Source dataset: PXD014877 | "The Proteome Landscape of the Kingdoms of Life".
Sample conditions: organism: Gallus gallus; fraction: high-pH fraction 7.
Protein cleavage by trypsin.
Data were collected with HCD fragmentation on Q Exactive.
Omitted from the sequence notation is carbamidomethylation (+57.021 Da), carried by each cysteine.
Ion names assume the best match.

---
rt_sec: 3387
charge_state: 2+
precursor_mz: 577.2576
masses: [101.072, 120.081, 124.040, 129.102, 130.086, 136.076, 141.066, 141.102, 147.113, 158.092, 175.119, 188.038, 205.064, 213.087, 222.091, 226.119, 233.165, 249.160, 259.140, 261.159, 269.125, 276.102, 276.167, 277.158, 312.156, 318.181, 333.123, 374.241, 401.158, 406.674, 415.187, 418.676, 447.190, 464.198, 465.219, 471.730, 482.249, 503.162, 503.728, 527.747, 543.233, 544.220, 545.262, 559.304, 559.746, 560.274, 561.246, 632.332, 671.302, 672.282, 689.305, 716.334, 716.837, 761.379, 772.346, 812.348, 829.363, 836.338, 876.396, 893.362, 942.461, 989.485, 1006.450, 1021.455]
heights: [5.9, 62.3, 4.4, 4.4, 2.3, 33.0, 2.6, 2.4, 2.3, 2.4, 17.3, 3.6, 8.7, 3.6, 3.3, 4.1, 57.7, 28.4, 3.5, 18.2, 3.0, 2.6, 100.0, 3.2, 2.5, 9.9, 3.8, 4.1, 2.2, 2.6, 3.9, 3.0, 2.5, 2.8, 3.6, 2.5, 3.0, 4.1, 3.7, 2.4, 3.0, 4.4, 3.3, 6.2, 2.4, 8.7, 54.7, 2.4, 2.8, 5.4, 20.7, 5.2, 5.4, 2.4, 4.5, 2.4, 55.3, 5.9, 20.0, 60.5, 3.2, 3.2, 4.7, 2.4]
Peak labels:
120.081 → imm(F)
893.362 → y7
233.165 → a2
829.363 → y7-CH4SO
561.246 → y4
689.305 → y5
261.159 → b2
175.119 → y1
318.181 → b3
205.064 → internal-GM[Oxidation]
101.072 → imm(Q)
836.338 → y6
672.282 → y5-NH3
1006.450 → y8
772.346 → y6-CH4SO
544.220 → y4-NH3
226.119 → internal-QP
415.187 → y7-CH4SO²⁺
333.123 → internal-GM[Oxidation]Q
503.728 → y8²⁺
465.219 → b4
545.262 → precursor-CH4SO²⁺
543.233 → y4-H2O
418.676 → y6²⁺
671.302 → y5-H2O
464.198 → y3
276.102 → internal-M[Oxidation]Q
447.190 → y7²⁺
471.730 → y8-CH4SO²⁺
158.092 → y1-NH3
Peptide: FLGM[Oxidation]QPCER (very strong)
Modifications: oxidation on M4
Formula: C48H76N14O15S2
Calculated monoisotopic mass: 1152.5056 Da
Precursor mass error: -4.3 ppm
Intensity explained: 61%
Cleavages seen: 7 of 8
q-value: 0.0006
Order taken from the database: C7-E8